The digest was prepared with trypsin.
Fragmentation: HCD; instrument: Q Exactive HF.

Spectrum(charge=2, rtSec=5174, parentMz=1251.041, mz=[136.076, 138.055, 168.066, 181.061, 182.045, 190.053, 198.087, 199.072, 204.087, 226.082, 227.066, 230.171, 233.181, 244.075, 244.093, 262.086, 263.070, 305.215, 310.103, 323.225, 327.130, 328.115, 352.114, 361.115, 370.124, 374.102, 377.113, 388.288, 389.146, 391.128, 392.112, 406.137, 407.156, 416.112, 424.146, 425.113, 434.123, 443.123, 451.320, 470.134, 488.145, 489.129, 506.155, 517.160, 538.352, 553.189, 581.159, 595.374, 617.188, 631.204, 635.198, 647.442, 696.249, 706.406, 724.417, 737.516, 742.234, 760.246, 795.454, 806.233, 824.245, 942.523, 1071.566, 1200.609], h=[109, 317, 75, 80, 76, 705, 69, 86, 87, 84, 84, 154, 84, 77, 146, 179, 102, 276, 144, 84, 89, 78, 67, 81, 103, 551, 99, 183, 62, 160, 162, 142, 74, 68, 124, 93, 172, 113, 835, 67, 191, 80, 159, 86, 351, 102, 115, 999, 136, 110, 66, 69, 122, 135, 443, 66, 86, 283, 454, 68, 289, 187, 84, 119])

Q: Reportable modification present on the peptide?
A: The answer is yes: acetylation on the N-terminus, oxidation on M1, oxidation on M4 and a TMTpro tag on K18.

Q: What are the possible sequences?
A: (ac)-M(ox)EDM(ox)NEYSNIEEFAEGSK(tmtpro) (high, 99%)

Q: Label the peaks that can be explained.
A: 136.08 is immonium Y | 190.05 is b1 | 226.08 is int(NE-H2O) | 244.09 is int(NE) | 262.09 is int(M(ox)N) | 263.07 is int(DM(ox)) | 305.22 is whole tag | 370.12 is b3-CH4SO | 374.10 is int(EDM(ox)-H2O) | 377.11 is int(DM(ox)N) | 389.15 is int(NEY-H2O) | 391.13 is int(M(ox)NE) | 392.11 is int(EDM(ox)) | 407.16 is int(NEY) | 416.11 is b3-H2O | 434.12 is b3 | 451.32 is y1 | 506.16 is int(EDM(ox)N) | 517.16 is b4-CH4SO | 538.35 is y2 | 581.16 is b4 | 595.37 is y3 | 631.20 is b5-CH4SO | 706.41 is y4-H2O | 724.42 is y4 | 760.25 is b6-CH4SO | 795.45 is y5 | 806.23 is b6-H2O | 824.25 is b6 | 942.52 is y6 | 1071.57 is y7 | 1200.61 is y8

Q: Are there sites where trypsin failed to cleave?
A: The peptide contains none.